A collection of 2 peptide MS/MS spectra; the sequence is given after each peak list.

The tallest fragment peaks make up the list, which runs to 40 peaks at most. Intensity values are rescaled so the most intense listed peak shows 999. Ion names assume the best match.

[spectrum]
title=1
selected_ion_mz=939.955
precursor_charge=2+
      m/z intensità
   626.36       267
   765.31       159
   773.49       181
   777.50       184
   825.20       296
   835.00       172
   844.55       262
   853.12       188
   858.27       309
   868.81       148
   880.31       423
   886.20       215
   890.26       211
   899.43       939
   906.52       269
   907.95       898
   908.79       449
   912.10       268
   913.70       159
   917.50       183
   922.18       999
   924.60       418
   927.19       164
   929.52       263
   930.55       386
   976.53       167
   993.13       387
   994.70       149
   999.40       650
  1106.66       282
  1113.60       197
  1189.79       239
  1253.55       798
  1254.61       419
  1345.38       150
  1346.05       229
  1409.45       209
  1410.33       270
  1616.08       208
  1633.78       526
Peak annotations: 880.31 [y8], 993.13 [y9], 1106.66 [y10], 1253.55 [y11], 1409.45 [y13], 853.12 [y16++], 626.36 [b7], 773.49 [b8], 886.20 [b9], 999.40 [b10], 1113.60 [b11], 1633.78 [b16], 930.55 [precursor-H2O++], 1254.61 [y11 iso1]
Candidate sequences: {"SSGTHGVFLLNSNGM[Oxidation]DVK": "90%"}
PTMs: oxidation on M15 | Theoretical neutral mass: 1877.8942 Da | Protein match: Probable alpha/beta-glucosidase agdC (M408DRAFT_328656, A0A0C2XLJ6) | Species: Serendipita vermifera | Measured neutral mass: 1877.895 Da | Residues whose order the peaks leave open: G3-H5, G6-V7, S12-D16, V17-K18

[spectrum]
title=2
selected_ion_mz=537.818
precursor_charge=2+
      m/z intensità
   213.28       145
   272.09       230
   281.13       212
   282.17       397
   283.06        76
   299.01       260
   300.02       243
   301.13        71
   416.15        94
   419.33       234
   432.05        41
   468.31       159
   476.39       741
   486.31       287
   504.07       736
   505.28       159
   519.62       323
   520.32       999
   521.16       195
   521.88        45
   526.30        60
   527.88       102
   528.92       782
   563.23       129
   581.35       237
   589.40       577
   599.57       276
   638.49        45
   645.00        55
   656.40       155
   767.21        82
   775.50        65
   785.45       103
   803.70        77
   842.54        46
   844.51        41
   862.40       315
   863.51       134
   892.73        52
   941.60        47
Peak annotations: 419.33 [y3], 476.39 [y4], 589.40 [y5], 862.40 [y8], 432.05 [y8++], 213.28 [b2], 486.31 [b5], 599.57 [b6], 656.40 [b7], 803.70 [b8], 844.51 [y8-H2O], 282.17 [b3-H2O], 468.31 [b5-H2O], 581.35 [b6-H2O], 638.49 [b7-H2O], 785.45 [b8-H2O], 272.09 [y2 or a3], 528.92 [precursor-H2O++], 863.51 [y8 iso1]
Candidate sequences: {"VLSSVLGFPR": "99%"}
PTMs: none | Theoretical neutral mass: 1073.6233 Da | Protein match: 5-methyltetrahydropteroyltriglutamate--homocysteine S-methyltransferase (M408DRAFT_67761, A0A0C3AYI7) | Species: Serendipita vermifera | Measured neutral mass: 1073.621 Da | Residues whose order the peaks leave open: V1-L2, S3-V5, P9-R10

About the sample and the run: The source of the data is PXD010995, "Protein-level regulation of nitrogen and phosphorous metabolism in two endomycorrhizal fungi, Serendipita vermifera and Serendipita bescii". Taxon: Serendipita vermifera MAFF 305830. Experimental condition: method: 2D LC-MS/MS, LTQ Orbitrap. The peptides come from proteins digested with trypsin. Fragment tolerance: 0.5 m/z.